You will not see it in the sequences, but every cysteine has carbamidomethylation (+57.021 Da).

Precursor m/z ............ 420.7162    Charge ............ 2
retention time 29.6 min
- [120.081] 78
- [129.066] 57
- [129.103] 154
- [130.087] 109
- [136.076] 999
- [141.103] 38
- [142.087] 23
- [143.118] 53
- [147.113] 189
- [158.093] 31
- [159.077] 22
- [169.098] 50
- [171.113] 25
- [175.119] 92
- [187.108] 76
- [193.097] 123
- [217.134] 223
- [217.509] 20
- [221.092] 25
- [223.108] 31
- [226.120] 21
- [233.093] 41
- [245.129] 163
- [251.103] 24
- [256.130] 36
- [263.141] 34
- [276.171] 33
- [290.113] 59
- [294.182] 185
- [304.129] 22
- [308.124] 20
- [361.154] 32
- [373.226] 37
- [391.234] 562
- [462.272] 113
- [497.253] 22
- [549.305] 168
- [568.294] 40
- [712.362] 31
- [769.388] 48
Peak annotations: 147.113 y1, 294.182 y2, 391.234 y3, 462.272 y4, 549.305 y5, 712.362 y6, 769.388 y7, 129.066 b2, 129.103 y1-H2O, 130.087 y1-NH3, 276.171 y2-H2O, 373.226 y3-H2O, 361.154 b4-H2O, 141.103 int(AP-CO), 159.077 int(SA), 169.098 int(AP), 193.097 int(GY-CO), 217.134 int(PF-CO), 221.092 int(GY), 223.108 int(YS-CO), 233.093 int(YS-H2O), 245.129 int(PF), 251.103 int(YS), 256.130 int(SAP), 290.113 int(GYS-H2O), 308.124 int(GYS), 120.081 F immonium, 136.076 Y immonium
Best match: AGYSAPFK (confident, 99%)
PTMs: none
Theoretical neutral mass: 839.4178 Da
Mass error: +0.1 ppm
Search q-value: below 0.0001
Source protein: ADP-L-glycero-D-manno-heptose-6-epimerase (hldD, B4F132)
Order not shown by the fragments: none

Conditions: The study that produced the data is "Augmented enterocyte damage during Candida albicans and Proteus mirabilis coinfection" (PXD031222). The study covers Candida albicans and Proteus mirabilis HI4320. The sample was digested using trypsin. The mass spectrometer used for acquisition was Q Exactive HF.